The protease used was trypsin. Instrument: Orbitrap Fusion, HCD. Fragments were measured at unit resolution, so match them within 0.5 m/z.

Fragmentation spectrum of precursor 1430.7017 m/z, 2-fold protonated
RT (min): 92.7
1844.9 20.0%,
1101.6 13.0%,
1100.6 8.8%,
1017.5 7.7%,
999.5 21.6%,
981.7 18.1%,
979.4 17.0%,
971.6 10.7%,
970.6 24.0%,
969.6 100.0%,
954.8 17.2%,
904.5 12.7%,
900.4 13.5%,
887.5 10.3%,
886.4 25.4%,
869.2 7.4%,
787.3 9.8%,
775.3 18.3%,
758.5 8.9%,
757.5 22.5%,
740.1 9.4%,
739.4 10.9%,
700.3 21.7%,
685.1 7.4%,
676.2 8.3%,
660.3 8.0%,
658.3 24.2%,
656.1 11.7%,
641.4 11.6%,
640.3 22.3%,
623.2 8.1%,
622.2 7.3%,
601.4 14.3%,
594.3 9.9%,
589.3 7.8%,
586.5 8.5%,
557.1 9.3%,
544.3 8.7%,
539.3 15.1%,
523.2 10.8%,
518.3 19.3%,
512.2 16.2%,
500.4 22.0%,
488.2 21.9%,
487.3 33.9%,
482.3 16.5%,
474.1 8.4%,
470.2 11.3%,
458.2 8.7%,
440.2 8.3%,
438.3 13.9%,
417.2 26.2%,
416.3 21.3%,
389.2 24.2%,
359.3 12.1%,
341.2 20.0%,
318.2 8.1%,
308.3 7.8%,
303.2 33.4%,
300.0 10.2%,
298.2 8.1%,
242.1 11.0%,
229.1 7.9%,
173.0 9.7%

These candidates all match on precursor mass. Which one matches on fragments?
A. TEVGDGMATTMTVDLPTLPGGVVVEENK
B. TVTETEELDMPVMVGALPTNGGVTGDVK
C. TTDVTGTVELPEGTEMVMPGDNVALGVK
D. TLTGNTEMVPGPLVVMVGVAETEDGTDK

Candidate C, TTDVTGTVELPEGTEMVMPGDNVALGVK.

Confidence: 99%
Peak assignments: 229.1 -> y2-NH3, 300.0 -> b3-H2O, 303.2 -> y3, 318.2 -> b3, 389.2 -> a4, 416.3 -> y4, 417.2 -> b4, 470.2 -> y5-NH3, 487.3 -> y5, 518.3 -> b5, 586.5 -> y6, 658.3 -> b7-H2O, 676.2 -> b7, 757.5 -> b8-H2O, 758.5 -> b8-H2O iso1, 775.3 -> b8, 886.4 -> b9-H2O, 887.5 -> b9-H2O iso1, 904.5 -> b9, 969.6 -> y10, 970.6 -> y10 iso1, 999.5 -> b10-H2O, 1017.5 -> b10, 1100.6 -> y11